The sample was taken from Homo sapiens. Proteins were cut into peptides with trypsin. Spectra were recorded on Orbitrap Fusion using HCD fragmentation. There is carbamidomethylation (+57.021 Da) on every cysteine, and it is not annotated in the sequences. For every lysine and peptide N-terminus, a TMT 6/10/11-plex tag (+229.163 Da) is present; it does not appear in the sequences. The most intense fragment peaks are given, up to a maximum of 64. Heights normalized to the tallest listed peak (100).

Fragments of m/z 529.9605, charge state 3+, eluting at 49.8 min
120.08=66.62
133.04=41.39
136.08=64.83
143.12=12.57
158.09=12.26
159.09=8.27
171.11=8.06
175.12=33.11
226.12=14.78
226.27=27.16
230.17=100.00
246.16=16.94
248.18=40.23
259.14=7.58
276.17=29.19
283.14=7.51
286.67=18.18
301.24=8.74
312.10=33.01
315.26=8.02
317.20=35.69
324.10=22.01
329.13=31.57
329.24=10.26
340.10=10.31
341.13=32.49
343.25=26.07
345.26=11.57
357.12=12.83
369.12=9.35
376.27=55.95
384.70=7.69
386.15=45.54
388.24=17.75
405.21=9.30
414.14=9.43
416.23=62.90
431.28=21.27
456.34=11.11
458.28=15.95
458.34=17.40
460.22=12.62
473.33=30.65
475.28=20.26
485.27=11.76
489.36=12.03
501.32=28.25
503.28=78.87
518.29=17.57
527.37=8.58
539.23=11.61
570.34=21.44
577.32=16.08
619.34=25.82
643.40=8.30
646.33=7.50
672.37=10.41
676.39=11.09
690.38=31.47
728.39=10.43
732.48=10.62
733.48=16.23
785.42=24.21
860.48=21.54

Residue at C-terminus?
R, that is, arginine.

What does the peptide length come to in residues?
Number of residues: 12.

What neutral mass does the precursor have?
1586.860 Da, where the mass equals 3 times (m/z − 1.00728).

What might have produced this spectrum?
SWPQGLATLETR
Match probability: 99%

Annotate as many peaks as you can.
158.09 -> y1-NH3, 159.09 -> W immonium, 175.12 -> y1, 230.17 -> intact tag, 259.14 -> y2-NH3, 276.17 -> y2, 283.14 -> internal PQG, 317.20 -> b1, 405.21 -> y3, 475.28 -> a2, 485.27 -> b2-H2O, 503.28 -> b2, 518.29 -> y4, 619.34 -> y5, 672.37 -> y6-H2O, 690.38 -> y6, 728.39 -> b4, 785.42 -> b5, 860.48 -> y8

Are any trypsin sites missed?
No missed cleavages.

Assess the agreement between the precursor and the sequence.
Theory gives m/z 529.9613; the error is then -1.4 ppm.

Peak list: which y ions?
y1, y2, y3, y4, y5, y6 and y8.

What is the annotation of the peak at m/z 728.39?
The peak at m/z 728.39 is b4: the first 4 residues (SWPQ), charge 1+.